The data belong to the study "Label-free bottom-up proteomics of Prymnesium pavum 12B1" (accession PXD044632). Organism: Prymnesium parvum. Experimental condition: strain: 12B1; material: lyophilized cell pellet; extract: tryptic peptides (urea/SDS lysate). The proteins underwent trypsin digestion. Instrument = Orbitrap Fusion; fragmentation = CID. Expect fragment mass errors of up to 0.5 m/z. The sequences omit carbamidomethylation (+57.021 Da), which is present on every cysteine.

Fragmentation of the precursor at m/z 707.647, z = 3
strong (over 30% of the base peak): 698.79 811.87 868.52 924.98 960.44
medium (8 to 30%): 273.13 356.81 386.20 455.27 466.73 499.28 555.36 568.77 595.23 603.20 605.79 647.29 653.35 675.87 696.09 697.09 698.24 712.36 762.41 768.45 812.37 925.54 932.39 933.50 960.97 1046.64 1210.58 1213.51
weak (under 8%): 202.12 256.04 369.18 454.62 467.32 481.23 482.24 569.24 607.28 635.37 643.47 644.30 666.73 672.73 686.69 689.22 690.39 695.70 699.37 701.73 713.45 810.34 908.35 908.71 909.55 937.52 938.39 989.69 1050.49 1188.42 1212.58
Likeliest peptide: NSALISCGLWSHTEEECK
Match confidence: very likely
Modified residues: only the fixed ones
Formula: C88H137N25O32S2
Calculated mass: 2119.9303 Da
Share of listed intensity explained: 51%
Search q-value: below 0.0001
Protein: SEC63 domain-containing protein (AB1Y20_009660, A0AB34K2R6)
Taxon: Prymnesium parvum
Peak identities: y7 932.39 | y7²⁺ 466.73 | y9²⁺ 603.20 | y12²⁺ 768.45 | y13²⁺ 811.87 | y14²⁺ 868.52 | y15²⁺ 924.98 | y16²⁺ 960.44 | b2 202.12 | b3 273.13 | b4 386.20 | b5 499.28 | b11²⁺ 595.23 | y9-NH3 1188.42 | b3-NH3 256.04 | b4-NH3 369.18 | b5-H2O 481.23 | b6-NH3 569.24 | precursor-H2O³⁺ 701.73 | y7 isotope 933.50